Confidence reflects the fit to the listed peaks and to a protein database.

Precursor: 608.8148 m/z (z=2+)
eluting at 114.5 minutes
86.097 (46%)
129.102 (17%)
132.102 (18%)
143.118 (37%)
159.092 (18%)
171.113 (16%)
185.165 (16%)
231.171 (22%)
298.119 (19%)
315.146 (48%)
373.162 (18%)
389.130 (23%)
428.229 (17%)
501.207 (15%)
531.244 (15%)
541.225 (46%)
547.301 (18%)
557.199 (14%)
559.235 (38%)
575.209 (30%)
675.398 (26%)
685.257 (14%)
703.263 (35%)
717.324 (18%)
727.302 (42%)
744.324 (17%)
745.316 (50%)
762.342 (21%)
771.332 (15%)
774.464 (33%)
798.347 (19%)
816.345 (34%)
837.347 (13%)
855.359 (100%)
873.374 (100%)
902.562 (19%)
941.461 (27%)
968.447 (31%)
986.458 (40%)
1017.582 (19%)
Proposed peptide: GLSDGEWQLVL (prob. 99%)
Mods: none; Molecular formula: C55H85N13O18; Theoretical neutral mass: 1215.6136 Da; Explained intensity: 64%; Bonds covered: 6 of 10; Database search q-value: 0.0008; Protein's organism: Mus musculus; Precursor neutral mass: 1215.615 Da; Termini: one end was not made by the enzyme; Stretches of unproven order: G1-L2, S3-E6
What each peak is: 86.097 (Imm-L/I), 132.102 (y1), 143.118 (a2), 159.092 (Imm-W), 171.113 (b2), 231.171 (y2), 315.146 (int. WQ), 389.130 (int. SDGE), 428.229 (int. WQL), 501.207 (int. GEWQ), 531.244 (a6), 541.225 (b6-H2O), 559.235 (b6), 717.324 (a7), 727.302 (b7-H2O), 745.316 (b7), 855.359 (b8-H2O), 873.374 (b8), 968.447 (b9-H2O), 986.458 (b9)

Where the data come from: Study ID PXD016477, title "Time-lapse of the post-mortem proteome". This one is from Mus musculus. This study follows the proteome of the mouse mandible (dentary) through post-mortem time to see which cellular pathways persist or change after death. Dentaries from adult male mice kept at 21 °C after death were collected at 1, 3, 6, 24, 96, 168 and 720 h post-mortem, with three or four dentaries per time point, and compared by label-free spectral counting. The sample: strain: CBB6F1; material: mandible (dentary); genotype: wild type; treatment: post-mortem at 21 °C; time: 24 h post-mortem. Digested with trypsin. Acquisition instrument: Q Exactive.